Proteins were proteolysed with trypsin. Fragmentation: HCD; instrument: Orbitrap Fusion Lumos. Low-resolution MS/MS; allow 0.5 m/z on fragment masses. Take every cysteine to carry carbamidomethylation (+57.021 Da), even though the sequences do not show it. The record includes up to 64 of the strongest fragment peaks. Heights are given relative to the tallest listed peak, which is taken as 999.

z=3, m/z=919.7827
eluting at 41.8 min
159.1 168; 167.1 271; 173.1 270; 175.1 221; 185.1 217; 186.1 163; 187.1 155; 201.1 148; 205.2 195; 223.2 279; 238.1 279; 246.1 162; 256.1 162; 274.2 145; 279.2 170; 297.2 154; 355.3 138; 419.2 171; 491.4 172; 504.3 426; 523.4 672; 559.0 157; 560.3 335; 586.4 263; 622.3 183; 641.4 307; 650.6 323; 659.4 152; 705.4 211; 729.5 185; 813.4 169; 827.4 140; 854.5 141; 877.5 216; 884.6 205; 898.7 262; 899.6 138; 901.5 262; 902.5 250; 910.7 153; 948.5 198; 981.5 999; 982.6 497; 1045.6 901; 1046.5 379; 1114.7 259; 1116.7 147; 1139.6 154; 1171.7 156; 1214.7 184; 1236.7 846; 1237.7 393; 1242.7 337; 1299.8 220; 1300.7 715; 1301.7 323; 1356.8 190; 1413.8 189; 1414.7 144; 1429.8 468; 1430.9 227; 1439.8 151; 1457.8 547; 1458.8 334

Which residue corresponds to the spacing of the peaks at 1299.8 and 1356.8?
The interval measures 57.0 and matches glycine (G), residue mass 57.0.

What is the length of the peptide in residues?
28 residues long.

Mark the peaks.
{"1045.6": "y10", "1300.7": "y13", "523.4": "y10++", "1457.8": "b15", "504.3": "b4", "1046.5": "y10 13C", "1242.7": "b12", "650.6": "b13++", "1301.7": "y13 13C", "173.1": "a2", "586.4": "b11++", "898.7": "b8", "1114.7": "b10", "175.1": "y1", "1299.8": "b13", "877.5": "y8", "705.4": "y6", "948.5": "y9", "1356.8": "b14", "729.5": "b15++", "1214.7": "a12", "419.2": "y3", "559.0": "y11++", "1171.7": "b11", "201.1": "b2", "1116.7": "y11", "899.6": "b8 13C"}

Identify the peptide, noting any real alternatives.
1. SIFRPPTVSEGAGGTPSAPAGDANTPM[+15.9949]R (0.99)